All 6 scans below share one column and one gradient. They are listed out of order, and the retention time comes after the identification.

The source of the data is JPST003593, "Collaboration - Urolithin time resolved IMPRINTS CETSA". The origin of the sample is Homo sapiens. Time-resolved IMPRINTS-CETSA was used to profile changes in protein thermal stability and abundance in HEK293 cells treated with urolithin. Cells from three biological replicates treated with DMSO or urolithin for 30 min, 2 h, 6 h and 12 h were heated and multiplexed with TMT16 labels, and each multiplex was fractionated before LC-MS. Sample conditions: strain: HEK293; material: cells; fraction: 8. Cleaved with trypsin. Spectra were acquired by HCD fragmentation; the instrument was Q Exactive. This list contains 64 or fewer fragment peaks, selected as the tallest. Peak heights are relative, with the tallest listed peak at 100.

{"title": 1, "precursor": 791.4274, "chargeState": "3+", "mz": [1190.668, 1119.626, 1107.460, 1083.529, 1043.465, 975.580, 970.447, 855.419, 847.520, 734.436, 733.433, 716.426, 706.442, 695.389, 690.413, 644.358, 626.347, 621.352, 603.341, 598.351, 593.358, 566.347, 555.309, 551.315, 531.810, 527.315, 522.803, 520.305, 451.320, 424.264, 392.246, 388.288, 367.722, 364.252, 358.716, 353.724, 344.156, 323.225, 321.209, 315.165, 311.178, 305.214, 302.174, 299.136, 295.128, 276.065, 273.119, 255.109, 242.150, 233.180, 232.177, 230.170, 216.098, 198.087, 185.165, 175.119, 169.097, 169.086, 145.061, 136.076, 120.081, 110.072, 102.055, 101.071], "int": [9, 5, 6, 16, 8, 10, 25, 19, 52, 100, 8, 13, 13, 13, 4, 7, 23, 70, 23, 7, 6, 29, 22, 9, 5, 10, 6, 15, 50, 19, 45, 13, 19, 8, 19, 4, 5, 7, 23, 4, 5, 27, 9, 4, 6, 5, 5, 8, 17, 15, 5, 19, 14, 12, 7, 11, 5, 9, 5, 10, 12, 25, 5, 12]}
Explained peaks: {"y_1 +K(+304.21)": 451.320, "y_2 +D": 566.347, "y_3 +E": 695.389, "y_4 +C(+57.02)": 855.419, "y_5 +D": 970.447, "y_6 +I": 1083.529, "b_1 +(+304.21)-S": 392.246, "b_2 +Q": 520.305, "b_3 +T": 621.352, "b_4 +I": 734.436, "b_5 +I": 847.520, "b_6 +Q": 975.580, "b_8 +SG": 1119.626, "b_9 +A": 1190.668, "b_3-H2O": 603.341, "b_4-H2O": 716.426, "a_1": 364.252, "a_3": 593.358, "a_4": 706.442, "int. SG": 145.061, "int. QS-H2O": 198.087, "int. QS": 216.098, "int. IQ": 242.150, "int. QSG-H2O": 255.109, "int. QSG": 273.119, "int. DC(+57.02)": 276.065, "int. SGAV": 315.165, "int. QSGA": 344.156, "immonium Q": 101.071, "immonium E": 102.055, "tag ion": 305.214}
Top hit: (+304.21)-SQTIIQSGAVIDC(+57.02)EDK(+304.21)
ID confidence: 0.99
Could also be: none close
Elution time: 49.0 minutes

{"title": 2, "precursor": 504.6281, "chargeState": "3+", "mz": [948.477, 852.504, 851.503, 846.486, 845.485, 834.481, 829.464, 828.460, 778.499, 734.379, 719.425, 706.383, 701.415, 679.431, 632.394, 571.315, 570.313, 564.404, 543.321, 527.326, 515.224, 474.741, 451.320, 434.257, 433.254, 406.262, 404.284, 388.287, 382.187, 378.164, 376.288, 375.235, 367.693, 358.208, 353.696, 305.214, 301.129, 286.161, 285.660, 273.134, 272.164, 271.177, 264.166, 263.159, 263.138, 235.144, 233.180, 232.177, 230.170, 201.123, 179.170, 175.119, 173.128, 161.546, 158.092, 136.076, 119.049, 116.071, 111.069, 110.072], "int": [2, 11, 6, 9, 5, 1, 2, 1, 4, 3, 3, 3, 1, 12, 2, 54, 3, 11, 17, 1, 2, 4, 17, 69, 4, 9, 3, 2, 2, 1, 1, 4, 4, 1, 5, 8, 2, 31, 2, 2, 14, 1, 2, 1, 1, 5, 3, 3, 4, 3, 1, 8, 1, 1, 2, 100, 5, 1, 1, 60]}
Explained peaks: {"y_1 +K(+304.21)": 451.320, "y_2 +L": 564.404, "y_3 +D": 679.431, "y_4 +V": 778.499, "b_1 +(+304.21)-E": 434.257, "b_2 +H": 571.315, "b_2++": 286.161, "b_3 +Y": 734.379, "b_3++": 367.693, "b_5 +VD": 948.477, "b_5++": 474.741, "a_1": 406.262, "a_2": 543.321, "a_3": 706.383, "int. YV-CO": 235.144, "int. YV": 263.138, "int. HY-CO": 273.134, "int. HY": 301.129, "int. YVD": 378.164, "int. HYVD": 515.224, "immonium H": 110.072, "immonium Y": 136.076, "tag ion": 305.214}
Top hit: (+304.21)-EHYVDLK(+304.21)
ID confidence: 0.99
Could also be: none close
Elution time: 37.5 minutes

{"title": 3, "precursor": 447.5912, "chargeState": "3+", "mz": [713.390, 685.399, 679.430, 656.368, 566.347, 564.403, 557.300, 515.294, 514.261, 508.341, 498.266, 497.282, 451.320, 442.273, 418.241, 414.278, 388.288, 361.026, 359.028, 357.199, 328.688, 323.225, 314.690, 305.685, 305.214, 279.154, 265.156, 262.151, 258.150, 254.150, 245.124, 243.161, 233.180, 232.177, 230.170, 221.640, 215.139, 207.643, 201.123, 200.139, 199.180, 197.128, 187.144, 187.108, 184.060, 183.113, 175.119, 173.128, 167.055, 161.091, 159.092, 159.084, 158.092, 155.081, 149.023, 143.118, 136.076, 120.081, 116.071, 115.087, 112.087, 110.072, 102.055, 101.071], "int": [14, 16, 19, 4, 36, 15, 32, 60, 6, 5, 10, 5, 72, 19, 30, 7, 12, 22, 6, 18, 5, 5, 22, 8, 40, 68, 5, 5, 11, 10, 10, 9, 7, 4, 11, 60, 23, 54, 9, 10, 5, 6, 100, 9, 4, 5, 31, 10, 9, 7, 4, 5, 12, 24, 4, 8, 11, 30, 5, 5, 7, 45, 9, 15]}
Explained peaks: {"y_1 +R": 175.119, "y_2 +S": 262.151, "y_4 +GV": 418.241, "y_5 +P": 515.294, "y_5++": 258.150, "y_6++ +L": 314.690, "y_7 +G": 685.399, "b_1 +(+304.21)-H": 442.273, "b_1++": 221.640, "b_2 +D": 557.300, "b_2++": 279.154, "b_3 +V": 656.368, "b_3++": 328.688, "b_4 +G": 713.390, "b_4++": 357.199, "y_1-NH3": 158.092, "y_2-NH3": 245.124, "y_5-H2O": 497.282, "y_5-NH3": 498.266, "y_6-H2O++": 305.685, "a_1": 414.278, "int. PG": 155.081, "int. VS": 187.108, "int. PGV": 254.150, "immonium H": 110.072, "immonium R-NH3": 112.087, "tag ion": 305.214}
Top hit: (+304.21)-HDVGLPGVSR
ID confidence: 0.99
Could also be: none close
Elution time: 34.4 minutes

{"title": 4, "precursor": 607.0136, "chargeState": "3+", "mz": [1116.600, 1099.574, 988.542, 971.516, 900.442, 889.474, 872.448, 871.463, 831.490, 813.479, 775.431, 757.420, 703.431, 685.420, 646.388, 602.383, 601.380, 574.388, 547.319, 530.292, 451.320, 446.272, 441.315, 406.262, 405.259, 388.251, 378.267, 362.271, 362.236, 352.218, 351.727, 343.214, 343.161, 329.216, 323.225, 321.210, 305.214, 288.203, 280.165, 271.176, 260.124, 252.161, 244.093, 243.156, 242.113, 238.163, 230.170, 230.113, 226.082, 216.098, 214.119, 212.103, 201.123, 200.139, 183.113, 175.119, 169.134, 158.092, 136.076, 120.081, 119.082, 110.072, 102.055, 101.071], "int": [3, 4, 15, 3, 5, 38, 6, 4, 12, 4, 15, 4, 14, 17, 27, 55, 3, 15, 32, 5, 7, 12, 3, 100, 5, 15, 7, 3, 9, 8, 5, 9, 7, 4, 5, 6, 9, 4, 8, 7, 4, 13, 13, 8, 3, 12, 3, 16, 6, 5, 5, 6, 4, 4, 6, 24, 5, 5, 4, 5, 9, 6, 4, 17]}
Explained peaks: {"y_1 +R": 175.119, "y_2 +L": 288.203, "y_4 +GT": 446.272, "y_5 +T": 547.319, "y_6 +V": 646.388, "y_7 +E": 775.431, "y_8 +N": 889.474, "y_9 +V": 988.542, "y_10 +Q": 1116.600, "b_1 +(+304.21)-T": 406.262, "b_3 +PV": 602.383, "b_4 +T": 703.431, "b_5 +Q": 831.490, "y_1-NH3": 158.092, "y_2-NH3": 271.176, "y_5-NH3": 530.292, "y_7-H2O": 757.420, "y_8-H2O": 871.463, "y_8-NH3": 872.448, "y_9-NH3": 971.516, "y_10-NH3": 1099.574, "b_4-H2O": 685.420, "b_5-H2O": 813.479, "a_1": 378.267, "a_3": 574.388, "int. VT-H2O": 183.113, "int. VT": 201.123, "int. TQ-H2O": 212.103, "int. VN": 214.119, "int. NE-CO": 216.098, "int. NE-H2O": 226.082, "int. TQ": 230.113, "int. TGT-H2O": 242.113, "int. NE": 244.093, "int. TGT": 260.124, "int. VNE": 343.161, "immonium Q": 101.071, "immonium E": 102.055, "tag ion": 305.214}
Top hit: (+304.21)-TPVTQVNEVTGTLR
ID confidence: 0.99
Could also be: none close
Elution time: 46.6 minutes

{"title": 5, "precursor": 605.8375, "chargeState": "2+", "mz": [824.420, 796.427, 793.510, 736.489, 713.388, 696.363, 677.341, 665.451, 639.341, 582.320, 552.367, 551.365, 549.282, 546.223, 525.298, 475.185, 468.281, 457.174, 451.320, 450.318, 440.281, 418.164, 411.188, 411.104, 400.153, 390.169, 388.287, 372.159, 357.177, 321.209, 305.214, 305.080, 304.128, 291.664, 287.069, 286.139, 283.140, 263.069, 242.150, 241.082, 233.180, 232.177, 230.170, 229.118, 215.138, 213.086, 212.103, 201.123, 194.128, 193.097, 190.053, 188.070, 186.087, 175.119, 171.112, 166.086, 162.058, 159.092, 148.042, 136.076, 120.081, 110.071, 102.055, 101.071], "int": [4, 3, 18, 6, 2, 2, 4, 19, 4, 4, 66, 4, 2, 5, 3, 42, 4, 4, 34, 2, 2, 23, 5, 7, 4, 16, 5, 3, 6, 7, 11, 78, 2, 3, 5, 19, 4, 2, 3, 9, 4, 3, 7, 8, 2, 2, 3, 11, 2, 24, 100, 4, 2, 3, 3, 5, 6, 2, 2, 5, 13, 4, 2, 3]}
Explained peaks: {"y_1 +K(+304.21)": 451.320, "y_2 +T": 552.367, "y_3 +I": 665.451, "y_4 +A": 736.489, "y_5 +G": 793.510, "b_1 +(+42.01)-M(+15.99)": 190.053, "b_2 +D": 305.080, "b_3 +L": 418.164, "b_4 +G": 475.185, "b_5 +A": 546.223, "b_2-CH4SO": 241.082, "b_2-H2O": 287.069, "b_3-H2O": 400.153, "b_4-CH4SO": 411.188, "b_4-H2O": 457.174, "a_1": 162.058, "a_3": 390.169, "int. LG": 171.112, "int. DL-CO": 201.123, "int. IT": 215.138, "int. DL": 229.118, "int. LGA": 242.150, "int. DLG": 286.139, "int. DLGA": 357.177, "tag ion": 305.214}
Top hit: (+42.01)-M(+15.99)DLGAITK(+304.21)
ID confidence: 0.99
Could also be: none close
Elution time: 50.9 minutes

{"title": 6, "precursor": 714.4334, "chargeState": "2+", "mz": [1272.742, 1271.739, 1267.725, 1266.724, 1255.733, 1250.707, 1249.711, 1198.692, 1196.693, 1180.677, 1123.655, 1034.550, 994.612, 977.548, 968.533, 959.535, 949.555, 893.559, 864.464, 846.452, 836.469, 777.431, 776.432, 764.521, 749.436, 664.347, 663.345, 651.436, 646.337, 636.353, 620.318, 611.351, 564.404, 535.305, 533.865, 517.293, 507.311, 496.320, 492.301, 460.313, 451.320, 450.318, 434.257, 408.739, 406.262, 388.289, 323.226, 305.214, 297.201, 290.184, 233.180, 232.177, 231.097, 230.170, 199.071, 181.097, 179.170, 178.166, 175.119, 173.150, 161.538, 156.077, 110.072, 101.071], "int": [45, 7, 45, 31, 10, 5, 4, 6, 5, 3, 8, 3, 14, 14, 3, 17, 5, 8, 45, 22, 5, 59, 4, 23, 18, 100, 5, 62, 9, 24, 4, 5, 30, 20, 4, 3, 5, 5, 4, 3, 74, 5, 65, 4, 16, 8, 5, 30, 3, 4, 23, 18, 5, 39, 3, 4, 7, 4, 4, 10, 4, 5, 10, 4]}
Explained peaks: {"y_1 +K(+304.21)": 451.320, "y_2 +L": 564.404, "y_3 +S": 651.436, "y_4 +I": 764.521, "y_5 +E": 893.559, "y_6 +T": 994.612, "b_1 +(+304.21)-E": 434.257, "b_2 +T": 535.305, "b_3 +E": 664.347, "b_4 +I": 777.431, "b_5 +S": 864.464, "b_6 +L": 977.548, "b_2-H2O": 517.293, "b_3-H2O": 646.337, "b_5-H2O": 846.452, "b_6-H2O": 959.535, "a_1": 406.262, "a_2": 507.311, "a_3": 636.353, "a_4": 749.436, "a_5": 836.469, "a_6": 949.555, "int. TE": 231.097, "tag ion": 305.214}
Top hit: (+304.21)-ETEISLK(+304.21)
ID confidence: 0.90
Could also be: (+304.21)-ETELSLK(+304.21), probability 0.05
Leucine and isoleucine cannot be told apart here.
Elution time: 44.5 minutes